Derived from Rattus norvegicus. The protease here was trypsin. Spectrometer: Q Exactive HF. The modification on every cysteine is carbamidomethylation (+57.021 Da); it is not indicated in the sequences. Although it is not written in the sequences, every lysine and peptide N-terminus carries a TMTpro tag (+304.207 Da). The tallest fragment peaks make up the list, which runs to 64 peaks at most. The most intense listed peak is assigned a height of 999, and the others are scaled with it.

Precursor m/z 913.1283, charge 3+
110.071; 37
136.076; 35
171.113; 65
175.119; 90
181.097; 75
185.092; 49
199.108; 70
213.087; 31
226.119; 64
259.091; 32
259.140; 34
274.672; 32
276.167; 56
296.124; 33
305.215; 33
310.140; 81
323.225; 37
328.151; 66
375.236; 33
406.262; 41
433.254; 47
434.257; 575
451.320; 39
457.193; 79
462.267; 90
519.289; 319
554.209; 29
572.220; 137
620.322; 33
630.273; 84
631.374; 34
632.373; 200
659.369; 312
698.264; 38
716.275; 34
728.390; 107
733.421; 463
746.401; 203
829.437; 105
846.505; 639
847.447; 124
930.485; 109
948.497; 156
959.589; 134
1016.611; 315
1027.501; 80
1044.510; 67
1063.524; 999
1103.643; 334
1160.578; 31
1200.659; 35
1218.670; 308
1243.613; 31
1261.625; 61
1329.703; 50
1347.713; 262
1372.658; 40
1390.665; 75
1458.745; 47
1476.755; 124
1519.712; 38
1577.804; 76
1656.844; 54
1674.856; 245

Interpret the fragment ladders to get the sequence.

The precursor, m/z 913.1283 with charge state 3+, has neutral mass 2736.363 Da.

Beginning at water plus a proton (19.018), read the y ions from the C-terminus:
y1 175.119: +156.101 = R
y2 276.167: +101.048 = T
y3 375.236: +99.069 = V
y4 462.267: +87.031 = S
y5 519.289: +57.022 = G
y6 632.373: +113.084 = L/I
y7 733.421: +101.048 = T
y8 846.505: +113.084 = L/I
y9 959.589: +113.084 = L/I
y10 1016.611: +57.022 = G
y11 1103.643: +87.032 = S
y12 1218.670: +115.027 = D
y13 1347.713: +129.043 = E
y14 1476.755: +129.042 = E
y15 1577.804: +101.049 = T
y16 1674.856: +97.052 = P
Step from the final y ion to the whole peptide (MH+): 1062.51 = unidentified residues

We read the b series from the N-terminus, starting from a proton (1.007):
b1 434.257: +433.250 = E with the terminal +304.21
b3 659.369: +225.112 = a gap (could be P + Q, in either order)
b4 746.401: +87.032 = S
b5 847.447: +101.046 = T
b6 948.497: +101.050 = T
b7 1063.524: +115.027 = D
b8 1160.578: +97.054 = P
b9 1261.625: +101.047 = T
b10 1390.665: +129.040 = E
b11 1519.712: +129.047 = E

So far the sequence reads E[gap 225.112]STTDPTEEDSGLLTLGSVTR, with masses in place of the unread parts. Any L could be I.

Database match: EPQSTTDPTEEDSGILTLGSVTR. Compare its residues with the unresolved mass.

225.112: PQ, 225.111 by calculation
The whole peptide comes to 2736.363 Da, against 2736.363 measured.

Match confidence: 99%
Identified fragments: {"b7": 1063.52, "y8": 846.51, "b1": 434.26, "y7": 733.42, "y11": 1103.64, "y5": 519.29, "y10": 1016.61, "b3": 659.37, "y12": 1218.67, "y13": 1347.71, "y16": 1674.86, "b4": 746.40, "y6": 632.37, "b6": 948.50, "internal-PTEED": 572.22, "y9": 959.59, "y14": 1476.76, "b5": 847.45, "b6-H2O": 930.49, "b4-H2O": 728.39, "b5-H2O": 829.44, "y1": 175.12, "y4": 462.27, "internal-PQSTTD": 630.27, "internal-PTE-H2O": 310.14, "internal-PTEE": 457.19, "y15": 1577.80, "b10": 1390.67, "internal-PT-H2O": 181.10, "internal-PT": 199.11, "internal-PTE": 328.15, "internal-GI": 171.11, "internal-PQ": 226.12, "b9": 1261.63, "y2": 276.17, "y16-H2O": 1656.84, "y13-H2O": 1329.70, "internal-DP-CO": 185.09, "y14-H2O": 1458.75, "a1": 406.26, "b10-H2O": 1372.66, "b11": 1519.71, "y12-H2O": 1200.66, "a3": 631.37, "y2-NH3": 259.14, "intact tag": 305.22, "y3": 375.24, "internal-EE": 259.09, "internal-DP": 213.09, "b8": 1160.58, "b9-H2O": 1243.61}